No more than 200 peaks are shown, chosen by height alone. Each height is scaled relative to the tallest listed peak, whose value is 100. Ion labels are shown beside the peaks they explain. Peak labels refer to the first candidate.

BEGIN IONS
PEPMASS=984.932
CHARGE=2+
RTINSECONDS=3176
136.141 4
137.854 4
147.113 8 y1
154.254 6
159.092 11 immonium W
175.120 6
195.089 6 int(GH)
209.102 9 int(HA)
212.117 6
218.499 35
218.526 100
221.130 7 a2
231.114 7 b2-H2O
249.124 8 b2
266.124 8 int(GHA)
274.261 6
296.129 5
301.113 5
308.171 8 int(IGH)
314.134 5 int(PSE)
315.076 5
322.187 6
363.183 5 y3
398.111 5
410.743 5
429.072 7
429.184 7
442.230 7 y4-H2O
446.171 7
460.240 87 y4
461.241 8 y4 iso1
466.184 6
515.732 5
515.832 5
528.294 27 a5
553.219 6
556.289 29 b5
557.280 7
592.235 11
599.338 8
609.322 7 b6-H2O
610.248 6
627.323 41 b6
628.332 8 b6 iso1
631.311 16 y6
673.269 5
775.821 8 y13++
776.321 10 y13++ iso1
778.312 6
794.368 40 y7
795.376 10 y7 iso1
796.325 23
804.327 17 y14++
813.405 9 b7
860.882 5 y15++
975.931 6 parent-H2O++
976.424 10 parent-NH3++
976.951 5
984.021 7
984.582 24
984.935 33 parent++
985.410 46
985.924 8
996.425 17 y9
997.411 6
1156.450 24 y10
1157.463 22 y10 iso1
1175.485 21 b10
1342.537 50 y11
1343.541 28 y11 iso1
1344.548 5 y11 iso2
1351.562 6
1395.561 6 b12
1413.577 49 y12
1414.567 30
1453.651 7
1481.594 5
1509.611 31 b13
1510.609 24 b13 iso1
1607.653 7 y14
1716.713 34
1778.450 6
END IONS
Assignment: FTIGHAWC[Carbamidomethyl]SDYGNPSEK (0.99)
Elemental formula: C87H121N23O28S; Monoisotopic mass: 1967.8472 Da; Explained intensity: 60%; Bonds covered: 13 of 16; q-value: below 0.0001; Residues the ladder does not order: F1-T2, S9-D10, S15-E16

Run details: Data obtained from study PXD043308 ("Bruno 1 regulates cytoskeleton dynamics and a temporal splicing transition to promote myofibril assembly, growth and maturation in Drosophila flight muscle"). Organism: Drosophila melanogaster. The sample: material: flight muscle. Proteins were cut into peptides with trypsin. Mass spectrometer: Q Exactive HF. Fragmentation method: HCD.